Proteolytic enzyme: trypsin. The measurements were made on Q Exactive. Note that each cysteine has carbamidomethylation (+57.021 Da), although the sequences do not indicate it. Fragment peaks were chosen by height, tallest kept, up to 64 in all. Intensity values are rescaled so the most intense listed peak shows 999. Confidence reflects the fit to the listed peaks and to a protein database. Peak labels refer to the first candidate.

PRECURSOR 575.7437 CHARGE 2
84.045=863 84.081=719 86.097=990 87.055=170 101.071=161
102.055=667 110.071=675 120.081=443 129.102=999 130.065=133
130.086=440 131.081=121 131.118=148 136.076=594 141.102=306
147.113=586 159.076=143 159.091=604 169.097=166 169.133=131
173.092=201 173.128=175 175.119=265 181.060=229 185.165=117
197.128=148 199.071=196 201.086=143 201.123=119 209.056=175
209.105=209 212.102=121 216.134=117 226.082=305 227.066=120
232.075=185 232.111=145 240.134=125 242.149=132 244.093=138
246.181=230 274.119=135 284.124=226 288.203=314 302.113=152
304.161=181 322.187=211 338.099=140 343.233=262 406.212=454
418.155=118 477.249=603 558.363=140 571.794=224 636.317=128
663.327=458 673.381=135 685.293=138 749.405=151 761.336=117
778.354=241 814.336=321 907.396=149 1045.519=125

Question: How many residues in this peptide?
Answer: It has 9 residues.

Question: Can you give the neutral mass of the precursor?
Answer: By the relation M = (m/z − 1.00728) × 2, M is 1149.473 Da.

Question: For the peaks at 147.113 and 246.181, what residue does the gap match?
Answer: A difference of 99.068 is observed; it matches valine (V), residue mass 99.068.

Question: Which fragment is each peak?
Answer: 147.113 [y1 +K], 246.181 [y2 +V], 406.212 [y3 +C], 477.249 [y4 +A], 663.327 [y5 +W], 778.354 [y6 +D], 907.396 [y7 +E], 244.093 [b2 +EN], 129.102 [y1-H2O], 130.086 [y1-NH3], 226.082 [b2-H2O], 227.066 [b2-NH3], 102.055 [a1], 418.155 [internal WAC], 84.045 [imm(E-H2O)], 84.081 [imm(K-NH3)], 87.055 [imm(N)], 159.091 [imm(W)]

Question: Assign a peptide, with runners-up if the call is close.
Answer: ENEDWACVK
How sure: 99%

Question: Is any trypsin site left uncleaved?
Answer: No missed cleavages.